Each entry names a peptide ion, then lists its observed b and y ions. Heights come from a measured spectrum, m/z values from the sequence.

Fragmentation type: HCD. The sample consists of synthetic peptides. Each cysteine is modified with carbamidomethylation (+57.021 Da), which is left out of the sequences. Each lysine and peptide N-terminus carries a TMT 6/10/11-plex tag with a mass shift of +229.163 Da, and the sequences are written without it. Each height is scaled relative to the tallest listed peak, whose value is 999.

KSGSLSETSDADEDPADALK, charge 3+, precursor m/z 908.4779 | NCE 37
294.218 30 b1(2+)
337.734 30 b2(2+)
366.244 40 b3(2+)
376.276 689 y1
409.760 170 b4(2+)
422.260 110 y6(2+)
466.302 190 b5(2+)
489.360 370 y2
509.818 280 b6(2+)
560.397 679 y3
574.340 539 b7(2+)
587.428 140 b1
624.864 300 b8(2+)
668.380 120 b9(2+)
674.460 40 b2
675.424 370 y4
725.893 959 b10(2+)
731.482 30 b3
746.461 240 y5
761.412 140 b11(2+)
818.925 450 b12(2+)
843.514 999 y6
883.446 100 b13(2+)
931.598 80 b5
940.960 330 b14(2+)
958.541 120 y7
989.486 20 b15(2+)
1018.630 60 b6
1082.518 30 b17(2+)
1087.583 60 y8
1147.672 90 b7
1202.610 60 y9
1248.720 30 b8
1273.647 40 y10
1335.752 10 b9
1388.674 20 y11
1450.779 60 b10
1475.706 10 y12
1521.816 10 b11
1636.843 20 b12
1880.913 20 b14

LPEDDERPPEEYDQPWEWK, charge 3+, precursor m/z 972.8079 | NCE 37
343.254 999 b1
376.276 490 y1
440.307 20 b2
487.768 20 y5(2+)
542.777 120 b7(2+)
562.355 569 y2
569.350 70 b3
684.377 200 b4
690.843 20 y8(2+)
691.398 260 y3
704.351 60 b10(2+)
755.364 20 y9(2+)
768.873 60 b11(2+)
799.404 390 b5
850.404 30 b12(2+)
877.477 130 y4
907.918 420 b13(2+)
916.938 100 y12(2+)
928.446 120 b6
971.947 100 b14(2+)
974.530 380 y5
994.989 80 y13(2+)
1020.473 40 b15(2+)
1059.510 350 y14(2+)
1084.547 140 b7
1102.588 170 y6
1113.513 30 b16(2+)
1117.024 100 y15(2+)
1174.537 30 y16(2+)
1178.034 70 b17(2+)
1217.615 40 y7
1287.585 340 y18(2+)
1407.695 10 b10
1509.721 30 y9
1735.817 10 y11
1814.828 40 b13
1832.869 40 y12

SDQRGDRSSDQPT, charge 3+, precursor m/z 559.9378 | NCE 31
120.066 10 y1
217.118 90 y2
345.177 30 y3
358.698 10 b4(2+)
432.229 729 b2
444.722 40 b6(2+)
623.792 999 y11(2+)
667.318 180 b10(2+)
731.348 30 b11(2+)
790.369 20 y7

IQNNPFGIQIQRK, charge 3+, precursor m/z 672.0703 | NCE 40
343.254 639 b1
376.276 689 y1
451.293 30 y5(2+)
471.313 430 b2
507.835 30 y6(2+)
536.345 110 y7(2+)
585.356 430 b3
609.880 30 y8(2+)
658.406 589 y9(2+)
660.435 80 y3
699.399 999 b4
715.427 190 y10(2+)
772.449 140 y11(2+)
773.519 80 y4
796.451 50 b5
819.968 80 b12(2+)
836.478 350 y12(2+)
901.578 190 y5
943.520 150 b6
1000.541 380 b7
1014.662 70 y6
1071.684 320 y7
1113.625 170 b8
1218.752 160 y8
1241.684 70 b9
1315.805 460 y9
1429.848 90 y10
1482.827 40 b11
1543.891 70 y11

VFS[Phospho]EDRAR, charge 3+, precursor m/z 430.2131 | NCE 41
175.119 549 y1
201.632 759 y3(2+)
246.156 539 y2
259.146 999 y4(2+)
329.239 849 b1
402.257 110 y3
476.307 190 b2

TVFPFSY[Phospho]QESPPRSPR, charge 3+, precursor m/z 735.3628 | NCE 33
175.119 130 y1
258.156 20 y4(2+)
272.172 220 y2
306.682 60 y5(2+)
331.218 120 b1
355.209 999 y6(2+)
359.204 160 y3
398.725 629 y7(2+)
430.286 280 b2
463.246 100 y8(2+)
527.275 130 y9(2+)
577.355 480 b3
612.358 40 y5
674.407 30 b4
765.840 30 y12(2+)
796.442 60 y7
814.367 290 y13(2+)
821.476 190 b5
887.901 180 y14(2+)
908.508 120 b6
923.442 170 b13(2+)
937.435 70 y15(2+)
966.958 60 b14(2+)
1015.485 60 b15(2+)
1151.538 50 b7
1383.605 30 y11
1408.639 80 b9
1495.671 50 b10

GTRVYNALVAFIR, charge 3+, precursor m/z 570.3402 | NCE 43
175.119 999 y1
272.674 200 b3(2+)
287.192 50 b1
288.203 100 y2
388.239 80 b2
403.740 40 b5(2+)
435.271 110 y3
460.761 190 b6(2+)
496.280 450 b7(2+)
506.309 380 y4
552.822 859 b8(2+)
602.356 669 b9(2+)
605.377 420 y5
637.875 440 b10(2+)
711.409 50 b11(2+)
711.914 30 y12(2+)
718.461 170 y6
767.951 40 b12(2+)
806.472 20 b5
903.541 150 y8
920.515 30 b6
991.552 30 b7
1066.604 80 y9
1104.636 60 b8
1165.673 40 y10
1274.742 20 b10

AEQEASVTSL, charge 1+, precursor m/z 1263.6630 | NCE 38
301.207 360 b1
430.250 669 b2
558.308 569 b3
687.351 999 b4
758.388 699 b5
845.420 809 b6
944.489 160 b7
1045.536 110 b8

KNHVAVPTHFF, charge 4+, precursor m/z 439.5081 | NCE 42
166.086 40 y1
280.181 50 b3(3+)
294.218 100 b1(2+)
313.155 40 y2
313.204 30 b4(3+)
336.883 20 b5(3+)
351.239 509 b2(2+)
419.769 999 b3(2+)
450.214 70 y3
469.303 190 b4(2+)
504.821 210 b5(2+)
551.261 10 y4
554.356 40 b6(2+)
587.428 20 b1
648.314 20 y5
653.406 50 b8(2+)
701.471 30 b2